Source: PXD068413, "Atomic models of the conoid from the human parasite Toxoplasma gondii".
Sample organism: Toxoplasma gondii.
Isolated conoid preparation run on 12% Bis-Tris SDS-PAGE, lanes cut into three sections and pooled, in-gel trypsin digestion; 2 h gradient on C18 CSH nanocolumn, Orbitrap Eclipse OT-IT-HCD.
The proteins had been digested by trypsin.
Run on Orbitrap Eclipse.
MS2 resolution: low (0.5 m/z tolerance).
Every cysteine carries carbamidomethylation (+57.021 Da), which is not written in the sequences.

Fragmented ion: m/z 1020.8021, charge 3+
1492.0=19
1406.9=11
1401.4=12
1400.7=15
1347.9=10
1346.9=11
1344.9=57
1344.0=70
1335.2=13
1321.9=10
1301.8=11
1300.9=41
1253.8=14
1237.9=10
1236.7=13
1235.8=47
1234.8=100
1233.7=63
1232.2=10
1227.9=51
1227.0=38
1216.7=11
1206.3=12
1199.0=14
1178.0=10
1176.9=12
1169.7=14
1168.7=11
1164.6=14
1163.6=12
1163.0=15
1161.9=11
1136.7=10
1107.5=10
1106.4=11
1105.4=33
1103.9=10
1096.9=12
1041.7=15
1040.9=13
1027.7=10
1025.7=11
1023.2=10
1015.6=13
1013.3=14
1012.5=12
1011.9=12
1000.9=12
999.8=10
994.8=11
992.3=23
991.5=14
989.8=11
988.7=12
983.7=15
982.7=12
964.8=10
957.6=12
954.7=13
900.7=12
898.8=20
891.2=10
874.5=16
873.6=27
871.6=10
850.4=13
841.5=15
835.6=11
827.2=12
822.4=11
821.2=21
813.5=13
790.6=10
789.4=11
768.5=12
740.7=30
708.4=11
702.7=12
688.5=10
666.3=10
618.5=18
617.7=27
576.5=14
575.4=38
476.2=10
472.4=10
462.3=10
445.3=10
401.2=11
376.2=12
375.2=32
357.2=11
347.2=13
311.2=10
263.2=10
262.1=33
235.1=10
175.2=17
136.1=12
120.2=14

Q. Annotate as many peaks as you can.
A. y1 +R at 175.2 | y4 +PFG at 476.2 | y5 +V at 575.4 | y14²⁺ at 740.7 | y16²⁺ +SD at 841.5 | y18²⁺ +WN at 991.5 | y19²⁺ +V at 1040.9 | y20²⁺ +Q at 1105.4 | y21²⁺ +D at 1163.0 | y23²⁺ +GA at 1227.0 | y25²⁺ +SF at 1344.0 | b2 +M(ox)N at 262.1 | b3 +I at 375.2 | b4 +S at 462.3 | b6 +FG at 666.3 | b19²⁺ at 1025.7 | b3-H2O at 357.2 | b4-NH3 at 445.3 | b23-H2O²⁺ at 1234.8 | a3 at 347.2 | y17²⁺ or b17²⁺ at 898.8 | immonium F at 120.2 | y5 iso1 at 576.5

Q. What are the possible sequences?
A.
1) M(ox)NISFGADQVWNSDSGARPSFSDVPFGR (99%)

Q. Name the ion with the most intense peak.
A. Ion b23-H2O²⁺ is the peak at m/z 1234.8: the first 23 residues (MNISFGADQVWNSDSGARPSFSD), charge 2+ after loss of water.